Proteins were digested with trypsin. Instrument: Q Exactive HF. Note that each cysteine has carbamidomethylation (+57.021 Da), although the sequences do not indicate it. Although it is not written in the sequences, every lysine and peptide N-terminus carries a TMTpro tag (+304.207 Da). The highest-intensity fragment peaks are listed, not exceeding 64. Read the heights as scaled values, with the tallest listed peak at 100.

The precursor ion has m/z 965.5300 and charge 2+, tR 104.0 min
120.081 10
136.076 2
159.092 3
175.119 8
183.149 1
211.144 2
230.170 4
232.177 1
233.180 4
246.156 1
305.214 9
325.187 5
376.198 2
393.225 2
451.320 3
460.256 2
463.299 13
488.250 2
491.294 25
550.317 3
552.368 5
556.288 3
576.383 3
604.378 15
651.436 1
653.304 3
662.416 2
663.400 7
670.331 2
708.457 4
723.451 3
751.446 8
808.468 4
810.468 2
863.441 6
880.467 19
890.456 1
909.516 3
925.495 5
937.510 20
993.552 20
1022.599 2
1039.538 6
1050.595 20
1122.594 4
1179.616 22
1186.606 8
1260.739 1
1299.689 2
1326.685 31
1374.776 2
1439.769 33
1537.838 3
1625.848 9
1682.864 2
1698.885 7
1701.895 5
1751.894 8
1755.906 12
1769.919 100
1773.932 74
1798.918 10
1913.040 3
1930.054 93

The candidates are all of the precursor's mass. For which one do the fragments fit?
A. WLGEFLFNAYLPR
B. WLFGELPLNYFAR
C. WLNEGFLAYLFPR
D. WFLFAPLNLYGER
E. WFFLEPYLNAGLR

B, that is, WLFGELPLNYFAR. Matched b and y ions by option: 9 for A, 20 for B, 5 for C, 5 for D and 3 for E.

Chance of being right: 0.99
Annotation: 1930.054 prec, 1439.769 y12, 1326.685 y11, 491.294 b1, 1179.616 y10, 937.510 b5, 1050.595 b6, 993.552 y8, 880.467 y7, 604.378 b2, 463.299 a1, 120.081 imm(F), 305.214 tag ion, 751.446 b3, 175.119 y1, 863.441 y7-NH3, 325.187 PLN internal, 808.468 b4, 1122.594 y9, 653.304 y5-NH3, 909.516 a5, 556.288 y4, 576.383 a2, 723.451 a3, 159.092 imm(W), 1537.838 b10, 488.250 PLNY internal, 670.331 y5, 136.076 imm(Y), 1022.599 a6, 1374.776 b9, 211.144 LP internal, 376.198 y3-NH3, 393.225 y3, 1260.739 b8, 246.156 y2, 183.149 LP-CO internal